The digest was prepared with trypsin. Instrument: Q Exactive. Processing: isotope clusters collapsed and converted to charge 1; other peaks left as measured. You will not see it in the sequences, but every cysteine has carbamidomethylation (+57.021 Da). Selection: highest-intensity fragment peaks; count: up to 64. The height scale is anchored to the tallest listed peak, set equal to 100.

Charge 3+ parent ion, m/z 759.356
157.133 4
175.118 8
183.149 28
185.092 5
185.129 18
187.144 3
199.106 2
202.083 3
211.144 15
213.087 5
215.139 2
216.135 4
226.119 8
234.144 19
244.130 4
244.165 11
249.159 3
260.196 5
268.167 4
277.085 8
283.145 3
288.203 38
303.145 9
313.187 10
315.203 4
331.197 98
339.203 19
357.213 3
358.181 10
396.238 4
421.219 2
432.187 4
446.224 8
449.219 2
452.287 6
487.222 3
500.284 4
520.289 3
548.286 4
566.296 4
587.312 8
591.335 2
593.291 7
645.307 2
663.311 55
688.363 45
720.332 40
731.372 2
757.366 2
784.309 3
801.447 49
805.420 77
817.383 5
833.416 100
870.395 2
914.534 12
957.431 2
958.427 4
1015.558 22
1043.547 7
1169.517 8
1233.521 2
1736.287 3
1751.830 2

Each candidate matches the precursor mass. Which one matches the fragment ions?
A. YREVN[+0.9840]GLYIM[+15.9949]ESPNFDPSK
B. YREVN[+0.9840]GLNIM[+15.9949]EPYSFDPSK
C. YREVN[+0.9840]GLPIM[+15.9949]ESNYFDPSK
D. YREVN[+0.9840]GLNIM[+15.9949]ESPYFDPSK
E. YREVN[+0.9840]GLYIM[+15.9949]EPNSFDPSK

Selected: C, YREVN[+0.9840]GLPIM[+15.9949]ESNYFDPSK. Looking at matched b and y ions, we get 9 for A, 9 for B, 13 for C, 9 for D and 9 for E.

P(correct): 0.99
Fragment ions: 833.42 is b7; 331.20 is y3; 805.42 is a7; 663.31 is b5; 720.33 is b6; 183.15 is int. LP-CO; 1015.56 is a9; 234.14 is y2; 211.14 is int. LP; 358.18 is int. PIM[+15.9949]; 313.19 is y3-H2O; 303.15 is b2-NH3; 1169.52 is y10-CH4SO; 446.22 is y4; 277.09 is int. M[+15.9949]E; 1043.55 is b9; 593.29 is y5; 185.09 is int. PS; 213.09 is int. DP; 268.17 is int. GLP; 432.19 is b3-NH3; 216.14 is y2-H2O; 548.29 is b4; 520.29 is a4; 487.22 is int. PIM[+15.9949]E; 202.08 is int. SN; 870.40 is y7; 1233.52 is y10; 449.22 is b3; 645.31 is b5-H2O; 957.43 is y8; 421.22 is a3